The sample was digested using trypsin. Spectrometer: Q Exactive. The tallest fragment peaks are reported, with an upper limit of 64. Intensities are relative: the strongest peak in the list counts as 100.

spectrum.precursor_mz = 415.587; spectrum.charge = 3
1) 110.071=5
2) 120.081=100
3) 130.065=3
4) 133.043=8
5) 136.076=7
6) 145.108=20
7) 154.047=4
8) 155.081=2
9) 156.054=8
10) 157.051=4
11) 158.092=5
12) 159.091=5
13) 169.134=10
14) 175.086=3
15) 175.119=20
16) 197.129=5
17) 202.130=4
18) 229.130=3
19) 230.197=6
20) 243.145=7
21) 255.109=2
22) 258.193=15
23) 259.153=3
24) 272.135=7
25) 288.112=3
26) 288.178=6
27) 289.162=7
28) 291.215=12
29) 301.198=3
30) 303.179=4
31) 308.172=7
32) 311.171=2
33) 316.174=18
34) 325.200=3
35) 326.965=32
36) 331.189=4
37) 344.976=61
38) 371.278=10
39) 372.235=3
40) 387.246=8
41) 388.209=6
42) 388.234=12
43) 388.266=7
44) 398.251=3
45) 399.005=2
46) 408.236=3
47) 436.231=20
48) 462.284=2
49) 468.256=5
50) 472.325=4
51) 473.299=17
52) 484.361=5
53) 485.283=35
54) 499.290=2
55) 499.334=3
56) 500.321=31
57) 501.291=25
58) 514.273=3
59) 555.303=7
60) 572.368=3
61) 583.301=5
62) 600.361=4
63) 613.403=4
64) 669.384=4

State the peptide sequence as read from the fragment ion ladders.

A precursor at m/z 415.587 with charge 3+ means a neutral mass of 1243.739 Da.

The y ions, taken from the C-terminus, build up from water plus a proton (19.018):
y1 175.119: +156.101 = R
y2 289.162: +114.043 = N
y3 388.234: +99.072 = V
y4 485.283: +97.049 = P
Difference between MH+ and the last y ion: 759.46 = a gap, not read here

Starting from a proton (1.007), the b series reads from the N-terminus:
b1 258.193: +257.186 = L/I with the terminal +144.10
b2 371.278: +113.085 = L/I
b3 500.321: +129.043 = E
b4 613.403: +113.082 = L/I

From b 613.403, y 485.283 and the neutral mass: 147.07 = F

Matched peptide: [iTRAQ4plex]-LLELFPVNR. Calculated mass: 1243.741 Da. The steps do not tell L from I, so the letters chosen there are not shown by the ladders.

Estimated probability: 0.99
Fragment matches:
y1 +R 175.119
y2 +N 289.162
y3 +V 388.234
y4 +P 485.283
y4^2 243.145
b1 +[iTRAQ4plex]-L 258.193
b2 +L 371.278
b3 +E 500.321
b4 +L 613.403
y1-NH3 158.092
y2-NH3 272.135
y4-NH3 468.256
a1 230.197
a3 472.325
PV-CO internal 169.134
PV internal 197.129
PVN internal 311.171
F immonium 120.081
whole tag 145.108